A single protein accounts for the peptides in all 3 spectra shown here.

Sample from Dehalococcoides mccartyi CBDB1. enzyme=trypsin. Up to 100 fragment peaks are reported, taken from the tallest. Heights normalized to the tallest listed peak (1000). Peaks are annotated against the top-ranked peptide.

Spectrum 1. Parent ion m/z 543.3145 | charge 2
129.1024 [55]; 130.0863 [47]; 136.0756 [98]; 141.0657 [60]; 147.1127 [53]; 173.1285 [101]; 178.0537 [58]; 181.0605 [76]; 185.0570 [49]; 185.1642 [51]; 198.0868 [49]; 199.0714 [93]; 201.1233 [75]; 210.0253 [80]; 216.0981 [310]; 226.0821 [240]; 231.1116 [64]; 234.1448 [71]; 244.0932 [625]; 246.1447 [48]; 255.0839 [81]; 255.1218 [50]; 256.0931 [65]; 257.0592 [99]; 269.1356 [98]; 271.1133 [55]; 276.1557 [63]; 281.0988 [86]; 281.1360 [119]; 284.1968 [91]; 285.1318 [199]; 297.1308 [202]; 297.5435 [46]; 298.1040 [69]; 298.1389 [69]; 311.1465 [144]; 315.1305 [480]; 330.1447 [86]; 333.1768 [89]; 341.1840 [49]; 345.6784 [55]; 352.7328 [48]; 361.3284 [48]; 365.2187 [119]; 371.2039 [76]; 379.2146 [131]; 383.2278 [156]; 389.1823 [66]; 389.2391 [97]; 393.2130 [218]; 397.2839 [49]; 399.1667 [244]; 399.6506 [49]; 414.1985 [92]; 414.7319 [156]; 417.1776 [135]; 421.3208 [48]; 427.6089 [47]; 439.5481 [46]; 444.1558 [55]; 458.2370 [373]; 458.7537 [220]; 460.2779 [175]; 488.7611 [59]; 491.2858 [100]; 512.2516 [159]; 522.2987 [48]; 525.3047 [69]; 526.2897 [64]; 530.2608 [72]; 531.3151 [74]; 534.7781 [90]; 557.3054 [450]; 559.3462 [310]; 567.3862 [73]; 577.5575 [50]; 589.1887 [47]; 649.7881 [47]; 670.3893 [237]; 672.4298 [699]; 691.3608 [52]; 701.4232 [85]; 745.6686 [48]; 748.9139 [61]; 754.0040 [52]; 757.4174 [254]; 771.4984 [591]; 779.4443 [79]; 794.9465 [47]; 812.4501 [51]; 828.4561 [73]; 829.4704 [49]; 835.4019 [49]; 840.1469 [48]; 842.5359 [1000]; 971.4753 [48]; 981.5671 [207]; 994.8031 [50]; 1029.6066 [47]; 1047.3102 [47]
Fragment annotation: y1 +K 147.11, y2 +E 276.16, y3 +L 389.24, y4 +A 460.28, y5 +V 559.35, y6 +L 672.43, y7 +V 771.50, y8 +A 842.54, b2 +NE 244.09, b3 +A 315.13, b4 +V 414.20, y1-18 129.10, y1-17 130.09, b2-18 226.08, b3-17 298.10, a2 216.10, internal-AVL 284.20, internal-LVAL 397.28
Possible peptides:
- NEAVLVALEK, 99%

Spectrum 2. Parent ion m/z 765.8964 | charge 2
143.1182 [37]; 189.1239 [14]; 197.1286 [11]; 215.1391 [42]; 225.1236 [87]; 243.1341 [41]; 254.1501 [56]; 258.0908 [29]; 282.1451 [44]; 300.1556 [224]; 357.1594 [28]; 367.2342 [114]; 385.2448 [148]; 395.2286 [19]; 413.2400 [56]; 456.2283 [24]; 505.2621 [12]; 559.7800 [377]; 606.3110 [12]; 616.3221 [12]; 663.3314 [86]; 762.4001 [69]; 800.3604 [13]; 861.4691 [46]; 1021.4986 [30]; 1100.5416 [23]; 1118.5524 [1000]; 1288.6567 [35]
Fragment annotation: y5 505.26, y6 +T 606.31, y7 +G 663.33, y8 +V 762.40, y9 +V 861.47, y10 +C[Carbamidomethyl] 1021.50, y11 +P 1118.55, y11^2 559.78, y12^2 +I 616.32, y13 +G 1288.66, b2 +EL 243.13, b3 +G 300.16, b4 +I 413.24, y11-18 1100.54, b2-18 225.12, b3-18 282.15, b4-18 395.23, a2 215.14, a4 385.24, internal-PC[Carbamidomethyl] 258.09, internal-PC[Carbamidomethyl]V 357.16, internal-PC[Carbamidomethyl]VV 456.23
Possible peptides:
- ELGIPC[Carbamidomethyl]VVGTGEATK, 99%

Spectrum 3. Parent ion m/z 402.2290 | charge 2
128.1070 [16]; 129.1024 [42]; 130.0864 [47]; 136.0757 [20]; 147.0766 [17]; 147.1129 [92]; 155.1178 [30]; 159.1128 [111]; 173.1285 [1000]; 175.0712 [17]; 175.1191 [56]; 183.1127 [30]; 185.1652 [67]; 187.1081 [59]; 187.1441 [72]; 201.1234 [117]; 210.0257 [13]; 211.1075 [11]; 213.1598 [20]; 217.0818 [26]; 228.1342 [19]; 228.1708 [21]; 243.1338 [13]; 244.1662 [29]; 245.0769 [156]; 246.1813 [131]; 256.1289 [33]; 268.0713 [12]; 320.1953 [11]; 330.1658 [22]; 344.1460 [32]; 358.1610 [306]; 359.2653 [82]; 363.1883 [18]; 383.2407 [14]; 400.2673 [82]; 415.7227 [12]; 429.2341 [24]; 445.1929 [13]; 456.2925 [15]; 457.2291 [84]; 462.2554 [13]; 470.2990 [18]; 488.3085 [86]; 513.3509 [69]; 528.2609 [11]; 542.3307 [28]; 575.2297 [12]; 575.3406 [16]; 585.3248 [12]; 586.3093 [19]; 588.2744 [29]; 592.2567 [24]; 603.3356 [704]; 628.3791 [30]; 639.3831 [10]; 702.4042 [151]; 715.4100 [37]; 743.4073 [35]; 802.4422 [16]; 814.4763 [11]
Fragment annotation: y1 +K 147.11, y2 +V 246.18, y3 +L 359.27, y4 +E 488.31, y5 +D 603.34, y6 +V 702.40, b2 +TV 201.12, b4 +DE 445.19, y1-18 129.10, y1-17 130.09, y2-18 228.17, y4-18 470.30, y5-18 585.32, y5-17 586.31, b2-18 183.11, a2 173.13, internal-LV-28 185.17, internal-LV 213.16, internal-DE-28 217.08, internal-EL 243.13, internal-DE 245.08, internal-VDE 344.15, internal-DEL 358.16, internal-VDEL 457.23
Possible peptides:
- TVDELVK, 99%

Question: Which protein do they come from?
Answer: Phosphoenolpyruvate synthase (ppsA, A0A916KM13).

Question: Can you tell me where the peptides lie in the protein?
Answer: ELGIPCVVGTGEATK (412-426), TVDELVK (611-617), NEAVLVALEK (688-697).

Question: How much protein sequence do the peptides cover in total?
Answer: covered=32; length=758 residues; coverage=4%